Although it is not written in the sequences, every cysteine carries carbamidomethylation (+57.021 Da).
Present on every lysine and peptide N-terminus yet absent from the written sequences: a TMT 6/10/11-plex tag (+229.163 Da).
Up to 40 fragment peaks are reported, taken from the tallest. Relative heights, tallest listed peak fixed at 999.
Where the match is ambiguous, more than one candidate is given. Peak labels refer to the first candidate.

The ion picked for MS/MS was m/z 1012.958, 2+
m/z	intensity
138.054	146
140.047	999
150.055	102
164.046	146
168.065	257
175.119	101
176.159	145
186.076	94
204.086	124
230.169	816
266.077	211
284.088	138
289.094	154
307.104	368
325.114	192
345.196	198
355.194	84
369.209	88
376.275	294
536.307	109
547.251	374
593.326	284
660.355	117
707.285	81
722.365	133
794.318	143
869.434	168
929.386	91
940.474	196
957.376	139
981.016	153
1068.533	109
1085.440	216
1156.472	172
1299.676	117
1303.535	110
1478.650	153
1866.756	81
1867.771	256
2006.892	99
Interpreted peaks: y1 +K = 376.275, y2 +C = 536.307, y3 +G = 593.326, y4 +E = 722.365, y5 +F = 869.434, y6 +A = 940.474, y7 +Q = 1068.533, y10 +CSY = 1478.650, b1 +D = 345.196, b3 +SD = 547.251, b4 +C = 707.285, b5 +S = 794.318, b6 +Y = 957.376, b7 +Q = 1085.440, b8 +A = 1156.472, b9 +F = 1303.535, a6 = 929.386, intact tag = 230.169
Suggested sequence: DSDCSYQAFEGCK (confident)
Mods: only the fixed ones; Molecular formula: C79[13C]8H131N19[15N]2O30S2; Calculated mass: 2023.9021 Da; Share of listed intensity explained: 48%; Protein match: MACPF domain-containing protein (NEMVEDRAFT_v1g200058, A7RPB0); Position in protein: 375-387; Observed mass: 2023.901 Da

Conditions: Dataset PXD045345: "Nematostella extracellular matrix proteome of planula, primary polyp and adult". Origin (species): Nematostella vectensis. The sample: material: decellularized mesoglea (extracellular matrix). Proteins were digested with trypsin. The mass spectrometer used for acquisition was Q Exactive.